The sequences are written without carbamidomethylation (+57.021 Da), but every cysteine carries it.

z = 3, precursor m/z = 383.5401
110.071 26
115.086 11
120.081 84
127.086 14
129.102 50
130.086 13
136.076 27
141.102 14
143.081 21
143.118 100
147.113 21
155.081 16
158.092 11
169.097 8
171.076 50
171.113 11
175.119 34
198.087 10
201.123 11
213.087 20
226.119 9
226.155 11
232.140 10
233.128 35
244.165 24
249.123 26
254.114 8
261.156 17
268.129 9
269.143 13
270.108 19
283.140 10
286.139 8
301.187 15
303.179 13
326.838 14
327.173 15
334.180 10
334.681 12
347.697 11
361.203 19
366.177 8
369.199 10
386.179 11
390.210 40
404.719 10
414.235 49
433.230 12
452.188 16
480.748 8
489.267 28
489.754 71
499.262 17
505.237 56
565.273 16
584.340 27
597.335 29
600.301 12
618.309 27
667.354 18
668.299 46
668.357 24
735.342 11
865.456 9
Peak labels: 110.071 = immonium H | 129.102 = y(1)-H2O+ | 130.086 = y(1)-NH3+ | 143.118 = a(2)+ | 147.113 = y(1)+ | 171.113 = b(2)+ | 226.155 = y(2)-H2O+ | 244.165 = y(2)+ | 268.129 = P(+15.99)GP internal | 283.140 = b(6)++ | 301.187 = y(3)+ | 326.838 = y(10)+++ | 327.173 = y(10)+++ iso1 | 361.203 = y(7)++ | 404.719 = y(8)++ | 414.235 = y(4)+ | 433.230 = y(9)++ | 452.188 = P(+15.99)GSHG internal | 480.748 = y(10)-H2O++ | 489.754 = y(10)++ | 565.273 = b(6)+ | 584.340 = y(6)+ | 865.456 = y(9)+
Top hit: GIP(+15.99)GSHGLP(+15.99)GPK
Estimated confidence: 0.90
Mods: oxidation on P3 and oxidation on P9; Error: -0.1 ppm; Cleavages seen: 9 of 11; Source protein: Collagen alpha-1(X) chain (COL10A1, Q03692); Residues: 350-361; Taxon: Homo sapiens; Neutral mass: 1147.598 Da; Order not shown by the fragments: G1-I2, G7-L8

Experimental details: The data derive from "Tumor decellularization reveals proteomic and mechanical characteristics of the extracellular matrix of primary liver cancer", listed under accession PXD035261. Origin (species): Homo sapiens. The study characterizes the extracellular matrix of primary liver cancers (hepatocellular carcinoma and cholangiocarcinoma) by decellularizing tumor and adjacent liver tissue and profiling the matrix proteome, alongside mechanical testing. Tumor and adjacent non-tumor matrix scaffolds from patients were analyzed by label-free proteomics, some with repeat injections. Digested with trypsin. The instrument in this experiment was Orbitrap Fusion Lumos; ions were fragmented by HCD.